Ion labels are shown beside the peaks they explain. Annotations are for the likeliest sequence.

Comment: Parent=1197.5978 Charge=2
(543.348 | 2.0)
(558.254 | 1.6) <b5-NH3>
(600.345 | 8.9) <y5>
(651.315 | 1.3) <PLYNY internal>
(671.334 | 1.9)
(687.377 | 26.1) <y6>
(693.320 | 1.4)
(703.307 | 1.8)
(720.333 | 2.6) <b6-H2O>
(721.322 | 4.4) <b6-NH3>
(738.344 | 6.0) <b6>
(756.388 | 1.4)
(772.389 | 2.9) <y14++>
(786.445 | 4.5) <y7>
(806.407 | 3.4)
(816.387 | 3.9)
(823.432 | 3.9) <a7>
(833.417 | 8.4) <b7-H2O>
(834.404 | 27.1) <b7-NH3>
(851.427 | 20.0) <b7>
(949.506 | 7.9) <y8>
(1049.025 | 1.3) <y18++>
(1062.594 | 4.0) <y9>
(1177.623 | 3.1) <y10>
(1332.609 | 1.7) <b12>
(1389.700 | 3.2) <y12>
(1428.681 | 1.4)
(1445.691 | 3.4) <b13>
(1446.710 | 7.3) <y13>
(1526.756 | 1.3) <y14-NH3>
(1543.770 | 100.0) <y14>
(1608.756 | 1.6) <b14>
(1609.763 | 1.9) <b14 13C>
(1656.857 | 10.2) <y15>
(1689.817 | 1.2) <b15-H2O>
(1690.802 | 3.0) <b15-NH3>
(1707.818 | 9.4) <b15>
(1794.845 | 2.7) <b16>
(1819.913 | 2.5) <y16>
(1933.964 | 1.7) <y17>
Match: SPLYNYLPGPDDIYVSPSQIR
Chance of being right: 0.99
Modifications: none; Theoretical neutral mass: 2393.1903 Da; Precursor error: -3.9 ppm; Intensity explained: 94%; Bond coverage: 13 of 20; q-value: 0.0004; Measured neutral mass: 2393.181 Da

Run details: Proteins were cut into peptides with trypsin. Acquired on LTQ Orbitrap Velos with CID.